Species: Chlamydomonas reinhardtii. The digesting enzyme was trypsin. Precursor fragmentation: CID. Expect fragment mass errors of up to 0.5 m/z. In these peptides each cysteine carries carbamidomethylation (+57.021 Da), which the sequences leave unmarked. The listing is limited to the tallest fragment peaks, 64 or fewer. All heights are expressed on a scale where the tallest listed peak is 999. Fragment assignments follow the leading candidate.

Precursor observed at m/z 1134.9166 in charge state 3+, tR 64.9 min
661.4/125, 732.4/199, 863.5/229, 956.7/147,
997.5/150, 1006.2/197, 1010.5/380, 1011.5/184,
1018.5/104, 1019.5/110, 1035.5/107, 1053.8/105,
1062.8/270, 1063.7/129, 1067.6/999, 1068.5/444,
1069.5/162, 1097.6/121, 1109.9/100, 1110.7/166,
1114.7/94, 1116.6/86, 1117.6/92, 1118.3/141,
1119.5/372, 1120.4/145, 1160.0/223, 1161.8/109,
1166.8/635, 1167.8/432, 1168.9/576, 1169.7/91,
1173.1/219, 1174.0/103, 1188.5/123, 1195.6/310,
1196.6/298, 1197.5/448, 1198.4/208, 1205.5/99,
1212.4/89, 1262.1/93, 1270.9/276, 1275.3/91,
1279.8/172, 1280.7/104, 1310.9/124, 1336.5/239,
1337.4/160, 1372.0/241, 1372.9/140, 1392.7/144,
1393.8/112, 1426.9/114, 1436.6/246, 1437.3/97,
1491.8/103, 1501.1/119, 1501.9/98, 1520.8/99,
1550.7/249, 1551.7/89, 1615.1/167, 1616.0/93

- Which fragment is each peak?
  y5 at 661.4, y6 +A at 732.4, y7 +M at 863.5, y8 +F at 1010.5, y9 +G at 1067.6, y10 +V at 1166.8, y11 +L at 1279.8, y12 +L at 1392.7, b15 at 1426.9, b20 2+ at 956.7, b21 2+ +V at 1006.2, b22 2+ +L at 1062.8, b23 2+ +L at 1119.5, b24 2+ +V at 1168.9, b25 2+ +G at 1197.5, b26 2+ +F at 1270.9, b27 2+ +M at 1336.5, b28 2+ +A at 1372.0, b29 2+ +E at 1436.6, b31 2+ +EV at 1550.7, b22-H2O 2+ at 1053.8, y22 2+ or b24-H2O 2+ at 1160.0, y13 or b30-H2O 2+ at 1491.8, b30 2+ or y30-H2O 2+ at 1501.1, b32 2+ or y32-H2O 2+ at 1615.1, y8 13C at 1011.5, y9 13C at 1068.5, y10 13C at 1167.8, y11 13C at 1280.7, y12 13C at 1393.8

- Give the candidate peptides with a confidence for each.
  #1 RLDSEGGGLAEGQGVFGPLAVLLVGFMAEEVER - 99%

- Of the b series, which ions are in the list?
  b15, b20, b21, b22, b23, b24, b25, b26, b27, b28, b29 and b31.